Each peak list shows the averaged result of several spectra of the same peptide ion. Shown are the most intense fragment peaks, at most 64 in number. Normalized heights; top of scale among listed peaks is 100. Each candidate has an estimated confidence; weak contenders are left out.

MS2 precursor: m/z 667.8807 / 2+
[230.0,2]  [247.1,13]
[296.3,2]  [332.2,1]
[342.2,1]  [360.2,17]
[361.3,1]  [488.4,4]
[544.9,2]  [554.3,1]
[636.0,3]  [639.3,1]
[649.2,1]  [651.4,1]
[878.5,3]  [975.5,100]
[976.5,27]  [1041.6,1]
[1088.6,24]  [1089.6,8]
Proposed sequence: VM[Oxidation]IPPINFIFK, 99%
PTMs: oxidation on M2
Molecular formula: C66H103N13O14S
Monoisotopic mass: 1333.7468 Da
Explained intensity: 96%
Taxon: Schizosaccharomyces pombe
Marked peaks:
- 230.0: b2-NH3+
- 247.1: b2+
- 332.2: a3+
- 342.2: b3-H2O+
- 360.2: b3+
- 361.3: b3+ isotope
- 488.4: y8++
- 544.9: y9++
- 878.5: y7+
- 975.5: y8+
- 976.5: y8+ isotope
- 1041.6: b9+
- 1088.6: y9+
- 1089.6: y9+ isotope

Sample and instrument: Species: Schizosaccharomyces pombe. Acquired with CID fragmentation. Fragment tolerance: 0.5 m/z.